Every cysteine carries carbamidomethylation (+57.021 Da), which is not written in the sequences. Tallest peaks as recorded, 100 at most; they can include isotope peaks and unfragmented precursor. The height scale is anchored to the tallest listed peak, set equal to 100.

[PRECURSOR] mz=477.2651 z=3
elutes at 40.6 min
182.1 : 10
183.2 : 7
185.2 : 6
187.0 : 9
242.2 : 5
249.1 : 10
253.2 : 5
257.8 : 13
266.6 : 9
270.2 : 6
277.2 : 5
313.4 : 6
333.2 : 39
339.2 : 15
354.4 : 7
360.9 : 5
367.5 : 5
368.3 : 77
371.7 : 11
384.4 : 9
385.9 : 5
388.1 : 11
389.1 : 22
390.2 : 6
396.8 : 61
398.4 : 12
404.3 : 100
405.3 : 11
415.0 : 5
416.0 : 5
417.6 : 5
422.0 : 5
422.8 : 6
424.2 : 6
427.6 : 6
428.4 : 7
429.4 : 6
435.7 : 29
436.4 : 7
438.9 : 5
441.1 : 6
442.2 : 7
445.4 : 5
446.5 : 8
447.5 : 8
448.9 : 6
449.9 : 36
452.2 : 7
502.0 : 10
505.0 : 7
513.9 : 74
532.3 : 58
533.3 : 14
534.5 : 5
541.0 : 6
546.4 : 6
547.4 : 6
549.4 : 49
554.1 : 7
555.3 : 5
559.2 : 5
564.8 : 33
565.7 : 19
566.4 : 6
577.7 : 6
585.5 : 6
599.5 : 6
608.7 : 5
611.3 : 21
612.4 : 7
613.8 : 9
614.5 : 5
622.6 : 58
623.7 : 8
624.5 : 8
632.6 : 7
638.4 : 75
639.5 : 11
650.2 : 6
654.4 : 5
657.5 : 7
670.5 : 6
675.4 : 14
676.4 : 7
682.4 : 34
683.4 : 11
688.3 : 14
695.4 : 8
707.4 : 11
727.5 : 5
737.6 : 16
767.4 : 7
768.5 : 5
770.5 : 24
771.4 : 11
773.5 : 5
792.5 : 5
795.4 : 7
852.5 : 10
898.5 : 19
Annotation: 333.2 y(3) +GTR, 404.3 y(4) +A, 532.3 y(5) +Q, 695.4 y(6) +Y, 396.8 y(7)++ +P, 502.0 y(9)++ +PI, 622.6 y(11)++ +IK, 187.0 b(2) +GE, 638.4 b(6), 368.3 b(7)++ +P, 898.5 b(8) +Y, 449.9 b(8)++, 513.9 b(9)++ +Q, 549.4 b(10)++ +A, 339.2 y(6)-H2O++, 405.3 y(4) iso1, 533.3 y(5) iso1, 639.5 b(6) iso1
Proposed peptides:
#1 GEIKPIPYQAGTR (prob. 0.99)
Mods: none | Chemical formula: C64H104N18O19 | Theoretical neutral mass: 1428.7725 Da | Intensity explained: 50% | Peptide ends: one end was not made by the enzyme

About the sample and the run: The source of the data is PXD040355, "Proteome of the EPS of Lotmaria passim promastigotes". Sample details: organism: Lotmaria passim; material: extracellular polymeric substances with extracellular vesicles from promastigotes; time: late-log phase; extract: 100,000 x g ultracentrifugation pellet, in-gel trypsin digest. Peptides were produced with trypsin as the protease. Acquisition details: instrument LTQ Orbitrap Velos, fragmentation CID. The fragment scans are low resolution (about ±0.5 m/z).